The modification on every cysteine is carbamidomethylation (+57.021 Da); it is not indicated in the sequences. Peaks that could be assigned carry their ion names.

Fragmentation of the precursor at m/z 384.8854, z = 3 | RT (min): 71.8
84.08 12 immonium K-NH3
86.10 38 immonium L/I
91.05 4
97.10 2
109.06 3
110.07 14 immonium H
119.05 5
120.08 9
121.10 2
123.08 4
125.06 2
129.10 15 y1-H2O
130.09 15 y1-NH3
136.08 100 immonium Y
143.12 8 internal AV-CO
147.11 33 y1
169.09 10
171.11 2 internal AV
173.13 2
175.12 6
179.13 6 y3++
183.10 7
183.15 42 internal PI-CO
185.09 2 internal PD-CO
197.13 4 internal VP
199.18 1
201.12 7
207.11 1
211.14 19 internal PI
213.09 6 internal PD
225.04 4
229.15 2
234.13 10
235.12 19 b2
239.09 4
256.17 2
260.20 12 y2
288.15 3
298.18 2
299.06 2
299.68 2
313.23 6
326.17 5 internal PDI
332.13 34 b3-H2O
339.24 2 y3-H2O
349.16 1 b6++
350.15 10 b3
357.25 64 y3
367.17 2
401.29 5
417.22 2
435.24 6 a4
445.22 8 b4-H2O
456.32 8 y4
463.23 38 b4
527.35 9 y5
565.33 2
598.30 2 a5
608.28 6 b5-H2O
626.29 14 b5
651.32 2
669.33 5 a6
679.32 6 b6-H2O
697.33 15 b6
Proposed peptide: HPDIYAVPIK - 99%
Theoretical neutral mass: 1151.6339 Da | Matched intensity: 84% | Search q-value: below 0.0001 | Protein: Tight junction protein 2 (Tjp2, Q9Z0U1) | Location: 1091-1100 | Neutral mass: 1151.634 Da

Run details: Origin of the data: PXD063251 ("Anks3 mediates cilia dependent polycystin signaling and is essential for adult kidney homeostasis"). The biological material was derived from Mus musculus. Sample details: strain: Pkd1 flox/flox; Pax8rtTA; TetOCre; material: primary kidney cell culture; extract: anti-Anks3 immunoprecipitate, 75 kDa gel band. Digestion protease: trypsin. Measurements were performed with Q Exactive Plus as the instrument.